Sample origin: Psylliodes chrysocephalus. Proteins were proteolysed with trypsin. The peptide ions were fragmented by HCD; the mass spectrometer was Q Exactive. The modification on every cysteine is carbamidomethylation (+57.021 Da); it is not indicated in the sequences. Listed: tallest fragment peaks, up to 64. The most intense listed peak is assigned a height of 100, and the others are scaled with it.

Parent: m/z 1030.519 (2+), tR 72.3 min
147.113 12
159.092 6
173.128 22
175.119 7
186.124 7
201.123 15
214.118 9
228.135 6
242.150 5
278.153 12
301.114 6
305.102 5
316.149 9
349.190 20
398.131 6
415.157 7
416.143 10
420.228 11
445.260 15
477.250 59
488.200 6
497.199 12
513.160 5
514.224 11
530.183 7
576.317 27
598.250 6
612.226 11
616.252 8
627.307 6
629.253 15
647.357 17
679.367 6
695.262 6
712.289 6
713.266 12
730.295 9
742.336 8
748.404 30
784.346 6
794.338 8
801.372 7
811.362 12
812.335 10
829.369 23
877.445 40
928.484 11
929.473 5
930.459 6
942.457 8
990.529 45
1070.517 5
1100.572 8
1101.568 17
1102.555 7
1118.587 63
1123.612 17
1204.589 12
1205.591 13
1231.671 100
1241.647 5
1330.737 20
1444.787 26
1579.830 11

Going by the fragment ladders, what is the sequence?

The 2+ precursor at m/z 1030.519 corresponds to a neutral mass of 2059.023 Da.

y-ion series, C-terminus onward, starting at 19.018 (water plus a proton):
y1 147.113: +128.095 = K
y2 278.153: +131.040 = M
y3 349.190: +71.037 = A
y4 420.228: +71.038 = A
y5 477.250: +57.022 = G
y6 576.317: +99.067 = V
y7 647.357: +71.040 = A
y8 748.404: +101.047 = T
y9 877.445: +129.041 = E
y10 990.529: +113.084 = L/I
y11 1118.587: +128.058 = Q
y12 1231.671: +113.084 = L/I
y13 1330.737: +99.066 = V
y14 1444.787: +114.050 = N
The gap from the last y ion to the whole peptide (MH+) is 615.24, which corresponds to a stretch that the mass alone does not identify

The b ladder begins at 1.007 (a proton) and is read from the N-terminus:
b2 201.123: +200.116 = a mass that would fit L/I + S, or T + V
b3 316.149: +115.026 = D
b5 488.200: +172.051 = a mass that would fit D + G
b6 616.252: +128.052 = Q
b7 730.295: +114.043 = N
b8 829.369: +99.074 = V
b9 942.457: +113.088 = L/I
b10 1070.517: +128.060 = Q

Together the steps give [gap 200.116]D[gap 172.051]QNVLQLETAVGAAMK, with each open stretch written as its mass. Each L may be isoleucine.

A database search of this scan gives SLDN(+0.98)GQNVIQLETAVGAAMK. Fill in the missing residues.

The gap of 200.116 is SL, calculated 200.116.
The gap of 172.051 is N(+0.98)G, calculated 172.048.
The whole peptide comes to 2059.026 Da, against 2059.023 measured.

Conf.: 98%
Peak assignments: 1231.671 y12, 1118.587 y11, 477.250 y5, 990.529 y10, 877.445 y9, 748.404 y8, 576.317 y6, 1444.787 y14, 829.369 b8, 173.128 a2, 1330.737 y13, 349.190 y3, 1101.568 y11-NH3, 647.357 y7, 201.123 b2, 278.153 y2, 713.266 b7-NH3, 811.362 b8-H2O, 147.113 y1, 420.228 y4, 416.143 internal DN(+0.98)GQ, 812.335 b8-NH3, 214.118 internal NV, 730.295 b7, 316.149 b3, 1100.572 y11-H2O, 616.252 b6, 942.457 b9, 415.157 internal N(+0.98)GQN, 801.372 a8, 186.124 internal NV-CO, 228.135 internal AVG, 301.114 internal N(+0.98)GQ, 598.250 b6-H2O, 712.289 b7-H2O, 488.200 b5, 930.459 y18++, 242.150 internal IQ, 1070.517 b10